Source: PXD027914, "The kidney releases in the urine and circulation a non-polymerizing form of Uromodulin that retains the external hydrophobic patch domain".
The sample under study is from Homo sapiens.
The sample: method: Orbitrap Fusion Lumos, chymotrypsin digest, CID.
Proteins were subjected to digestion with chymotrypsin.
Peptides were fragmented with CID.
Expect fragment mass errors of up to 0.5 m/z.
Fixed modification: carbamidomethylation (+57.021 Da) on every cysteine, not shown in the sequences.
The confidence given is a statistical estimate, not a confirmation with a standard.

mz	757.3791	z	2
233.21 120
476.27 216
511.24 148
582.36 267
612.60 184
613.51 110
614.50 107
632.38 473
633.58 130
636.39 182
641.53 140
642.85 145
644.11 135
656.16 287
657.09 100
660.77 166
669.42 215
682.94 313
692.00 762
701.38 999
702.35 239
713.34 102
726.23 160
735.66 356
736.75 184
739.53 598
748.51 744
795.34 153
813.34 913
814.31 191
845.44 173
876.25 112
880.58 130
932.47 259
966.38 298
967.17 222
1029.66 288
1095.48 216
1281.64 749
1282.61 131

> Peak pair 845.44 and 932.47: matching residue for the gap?
With a residue mass of 87.03, serine (S) matches the gap of 87.03.

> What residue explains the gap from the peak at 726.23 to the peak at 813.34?
Subtraction gives 87.11, which matches the residue mass of serine (S) (87.03).

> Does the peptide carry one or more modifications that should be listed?
The answer is no.

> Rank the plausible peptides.
TQPPSASGSPGQSVTI, 0.99

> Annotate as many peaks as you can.
y_2 at 233.21 | y_7 at 701.38 | y_9 at 845.44 | y_10 at 932.47 | b_5 at 511.24 | b_6 at 582.36 | b_7 at 669.42 | b_8 at 726.23 | b_9 at 813.34 | b_12 at 1095.48 | b_14 at 1281.64 | b_9-H2O at 795.34 | precursor-H2O(2+) at 748.51 | y_7 isotope at 702.35 | b_9 isotope at 814.31 | b_14 isotope at 1282.61

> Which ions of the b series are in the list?
b5, b6, b7, b8, b9, b12 and b14.

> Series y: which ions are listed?
y2, y7, y9 and y10.